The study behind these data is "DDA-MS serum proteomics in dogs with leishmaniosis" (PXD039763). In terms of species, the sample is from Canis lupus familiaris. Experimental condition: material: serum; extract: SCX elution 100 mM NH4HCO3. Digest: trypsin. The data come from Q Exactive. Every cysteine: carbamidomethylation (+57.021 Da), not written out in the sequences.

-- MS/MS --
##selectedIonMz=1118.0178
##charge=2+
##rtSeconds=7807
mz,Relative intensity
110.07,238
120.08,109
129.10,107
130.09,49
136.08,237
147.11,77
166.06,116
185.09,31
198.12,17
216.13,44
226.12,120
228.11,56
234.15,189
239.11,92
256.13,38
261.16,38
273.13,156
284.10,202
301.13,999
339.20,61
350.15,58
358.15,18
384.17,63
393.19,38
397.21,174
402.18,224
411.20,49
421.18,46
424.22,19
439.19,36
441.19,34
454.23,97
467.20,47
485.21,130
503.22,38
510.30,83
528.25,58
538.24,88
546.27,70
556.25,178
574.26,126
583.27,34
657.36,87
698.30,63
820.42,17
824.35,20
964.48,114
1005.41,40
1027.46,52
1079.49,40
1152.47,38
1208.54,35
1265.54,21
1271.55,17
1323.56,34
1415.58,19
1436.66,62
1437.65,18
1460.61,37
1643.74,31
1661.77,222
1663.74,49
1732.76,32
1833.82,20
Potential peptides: {"YHTTAPQLDEDGSYFLYSK": 0.99}
Elemental formula: C102H143N23O34
Share of listed intensity explained: 77%
Backbone bonds with an ion: 13 of 18
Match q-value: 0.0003
Precursor neutral mass: 2234.021 Da
Ions assigned: 110.07 (H immonium) | 120.08 (F immonium) | 129.10 (y1-H2O) | 130.09 (y1-NH3) | 136.08 (Y immonium) | 147.11 (y1) | 198.12 (internal-PQ-CO) | 216.13 (y2-H2O) | 226.12 (internal-PQ) | 234.15 (y2) | 239.11 (internal-HT) | 261.16 (internal-FL) | 273.13 (a2) | 301.13 (b2) | 339.20 (internal-PQL) | 384.17 (b3-H2O) | 397.21 (y3) | 402.18 (b3) | 411.20 (internal-HTTA) | 424.22 (internal-YFL) | 454.23 (internal-PQLD) | 485.21 (b4-H2O) | 503.22 (b4) | 510.30 (y4) | 546.27 (a5) | 556.25 (b5-H2O) | 574.26 (b5) | 583.27 (internal-PQLDE) | 657.36 (y5) | 698.30 (internal-PQLDED) | 820.42 (y6) | 964.48 (y8) | 1208.54 (y10) | 1271.55 (b11) | 1436.66 (y12) | 1661.77 (y14)